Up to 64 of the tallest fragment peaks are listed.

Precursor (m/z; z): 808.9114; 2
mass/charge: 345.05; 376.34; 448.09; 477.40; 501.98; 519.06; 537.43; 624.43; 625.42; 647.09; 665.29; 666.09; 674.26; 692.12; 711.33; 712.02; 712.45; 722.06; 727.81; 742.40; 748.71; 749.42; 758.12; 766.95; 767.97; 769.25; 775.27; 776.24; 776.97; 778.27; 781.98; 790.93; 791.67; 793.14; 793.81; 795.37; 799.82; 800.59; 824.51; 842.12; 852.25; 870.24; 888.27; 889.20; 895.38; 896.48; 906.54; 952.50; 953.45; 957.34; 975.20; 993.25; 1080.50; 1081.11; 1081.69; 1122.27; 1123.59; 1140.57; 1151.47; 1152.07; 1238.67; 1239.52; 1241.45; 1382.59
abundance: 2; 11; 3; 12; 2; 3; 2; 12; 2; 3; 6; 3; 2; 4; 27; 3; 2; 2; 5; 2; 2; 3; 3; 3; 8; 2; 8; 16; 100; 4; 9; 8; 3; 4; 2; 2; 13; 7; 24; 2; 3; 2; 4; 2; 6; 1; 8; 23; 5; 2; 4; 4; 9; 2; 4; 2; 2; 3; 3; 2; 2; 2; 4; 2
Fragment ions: 376.34 -> y1, 477.40 -> y2, 624.43 -> y3, 711.33 -> y4, 824.51 -> y5, 895.38 -> y6, 952.50 -> y7, 1080.50 -> y8, 1238.67 -> y10, 665.29 -> b7, 793.14 -> b9, 906.54 -> b10, 993.25 -> b11, 1140.57 -> b12, 1241.45 -> b13, 448.09 -> b5-H2O, 519.06 -> b6-H2O, 647.09 -> b7-H2O, 775.27 -> b9-H2O, 776.24 -> b9-NH3, 888.27 -> b10-H2O, 799.82 -> prec-H2O^2+, 625.42 -> y3 isotope, 896.48 -> y6 isotope, 953.45 -> y7 isotope
Potential peptides:
1. SM(+15.99)GSSAQGALSFTK(+229.16) | confident
PTMs: oxidation on M2 and a TMT 6/10/11-plex tag on K14 | Molecular formula: C65[13C]4H114N17[15N]O24S | Calculated mass: 1615.8079 Da | Intensity explained: 50% | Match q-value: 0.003 | Protein match: ATP-dependent zinc metalloprotease FtsH (ftsH, B1X3R4) | Residues: 140-153 | Observed mass: 1615.808 Da | Residues whose order the peaks leave open: S1-S4, S5-A6

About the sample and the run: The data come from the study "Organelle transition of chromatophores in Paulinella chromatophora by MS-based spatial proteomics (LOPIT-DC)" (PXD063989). Organism(s): Paulinella chromatophora. The sample: material: cells; channels: 10 differential centrifugation fractions plus whole cell lysate. Protease for the digest: trypsin. MS2 spectra: CID, acquired on Orbitrap Fusion Lumos. Fragments were measured at unit resolution, so match them within 0.5 m/z.